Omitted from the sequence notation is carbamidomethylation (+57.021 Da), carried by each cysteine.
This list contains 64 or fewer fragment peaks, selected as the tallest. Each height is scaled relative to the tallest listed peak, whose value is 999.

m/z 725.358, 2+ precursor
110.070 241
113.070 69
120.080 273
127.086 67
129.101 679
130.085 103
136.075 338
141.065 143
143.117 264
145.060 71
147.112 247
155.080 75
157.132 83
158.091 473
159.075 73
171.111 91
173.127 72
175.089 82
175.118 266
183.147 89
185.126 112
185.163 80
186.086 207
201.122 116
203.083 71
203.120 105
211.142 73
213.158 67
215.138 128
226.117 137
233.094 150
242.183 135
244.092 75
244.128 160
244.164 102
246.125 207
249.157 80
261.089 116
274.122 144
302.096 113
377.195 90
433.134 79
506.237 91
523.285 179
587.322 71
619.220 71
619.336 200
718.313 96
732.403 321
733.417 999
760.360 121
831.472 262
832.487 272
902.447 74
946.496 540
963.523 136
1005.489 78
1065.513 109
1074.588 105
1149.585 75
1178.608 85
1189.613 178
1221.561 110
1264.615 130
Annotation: y1 at 175.12, y3 at 377.20, y4 at 506.24, y6 at 732.40, y7 at 831.47, y8 at 946.50, y9 at 1074.59, y10 at 1189.61, b2 at 261.09, y1-NH3 at 158.09, a2 at 233.09
Candidate: MEDKDVILEAMR, near certain
Monoisotopic mass: 1448.7003 Da; Share of listed intensity explained: 24%; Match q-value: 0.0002; Measured neutral mass: 1448.701 Da

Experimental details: The sample: organism: human gut metagenome; material: feces (ex vivo cultured gut microbiota). Enzyme used for proteolysis: trypsin. Run on Orbitrap Exploris 480, fragmented with HCD.